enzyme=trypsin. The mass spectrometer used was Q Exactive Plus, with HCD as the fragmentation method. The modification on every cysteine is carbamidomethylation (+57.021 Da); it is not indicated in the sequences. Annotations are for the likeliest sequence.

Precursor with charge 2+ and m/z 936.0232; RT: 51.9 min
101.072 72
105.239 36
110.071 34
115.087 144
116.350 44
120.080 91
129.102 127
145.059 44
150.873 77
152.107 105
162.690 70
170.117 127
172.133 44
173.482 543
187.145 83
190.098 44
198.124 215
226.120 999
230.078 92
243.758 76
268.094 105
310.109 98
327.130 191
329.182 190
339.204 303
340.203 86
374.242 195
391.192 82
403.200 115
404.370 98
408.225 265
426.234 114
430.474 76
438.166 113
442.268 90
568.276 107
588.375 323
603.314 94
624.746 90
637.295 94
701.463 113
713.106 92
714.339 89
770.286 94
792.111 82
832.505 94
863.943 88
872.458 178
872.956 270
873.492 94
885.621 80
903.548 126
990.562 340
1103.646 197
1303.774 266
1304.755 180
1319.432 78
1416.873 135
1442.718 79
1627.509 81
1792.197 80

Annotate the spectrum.
990.562 = y8; 588.375 = y4; 339.204 = int. PQL; 1303.774 = y11; 1103.646 = y9; 374.242 = y3; 327.130 = b3; 329.182 = int. QLS; 1416.873 = y12; 129.102 = y1-H2O; 903.548 = y7; 403.200 = int. ISAM; 426.234 = int. PQLS; 701.463 = y5; 438.166 = b4-NH3; 568.276 = b5; 310.109 = b3-NH3; 637.295 = b6-H2O; 832.505 = y6; 230.078 = b2; 442.268 = int. IK(+86.04)N; 101.072 = imm. Q

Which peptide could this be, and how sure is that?
NDPQLSLISAMIK(+86.04)NLK
Assignment confidence: 90%
Competing matches: n/a

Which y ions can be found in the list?
y3, y4, y5, y6, y7, y8, y9, y11 and y12.

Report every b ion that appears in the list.
b2, b3 and b5.

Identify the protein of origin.
Signal transducing adapter molecule 1 (Stam, P70297), residues 121 to 136.